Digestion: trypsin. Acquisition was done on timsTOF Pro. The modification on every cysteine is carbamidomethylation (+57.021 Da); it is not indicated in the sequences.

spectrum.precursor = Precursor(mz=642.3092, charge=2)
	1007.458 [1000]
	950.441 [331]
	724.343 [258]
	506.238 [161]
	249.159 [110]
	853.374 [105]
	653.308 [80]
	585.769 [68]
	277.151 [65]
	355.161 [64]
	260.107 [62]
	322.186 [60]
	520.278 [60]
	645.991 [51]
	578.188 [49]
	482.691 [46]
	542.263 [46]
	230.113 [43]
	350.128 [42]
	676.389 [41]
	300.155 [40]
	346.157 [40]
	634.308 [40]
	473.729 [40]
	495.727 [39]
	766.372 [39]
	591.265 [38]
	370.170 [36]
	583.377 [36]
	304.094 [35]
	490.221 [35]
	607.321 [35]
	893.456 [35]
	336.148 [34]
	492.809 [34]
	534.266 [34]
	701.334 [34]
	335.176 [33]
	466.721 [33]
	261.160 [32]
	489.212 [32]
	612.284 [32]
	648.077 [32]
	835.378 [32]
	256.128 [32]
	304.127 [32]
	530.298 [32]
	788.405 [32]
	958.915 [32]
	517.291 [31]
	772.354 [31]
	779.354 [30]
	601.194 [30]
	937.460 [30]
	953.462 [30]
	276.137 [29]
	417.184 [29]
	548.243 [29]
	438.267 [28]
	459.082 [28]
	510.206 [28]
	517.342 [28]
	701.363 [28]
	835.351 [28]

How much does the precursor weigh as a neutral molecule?
1282.604 Da [(m/z − 1.00728) × 2].

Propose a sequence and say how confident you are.
LYGPEAFEAMR
Estimated probability: 99%

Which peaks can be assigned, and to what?
1007.458 -> y9; 950.441 -> y8; 724.343 -> y6; 506.238 -> y4; 249.159 -> a2; 853.374 -> y7; 653.308 -> y5; 585.769 -> y10 2+; 277.151 -> b2; 355.161 -> int. GPEA; 542.263 -> b5-H2O; 495.727 -> y9-NH3 2+; 466.721 -> y8-H2O 2+; 489.212 -> y4-NH3; 835.378 -> y7-H2O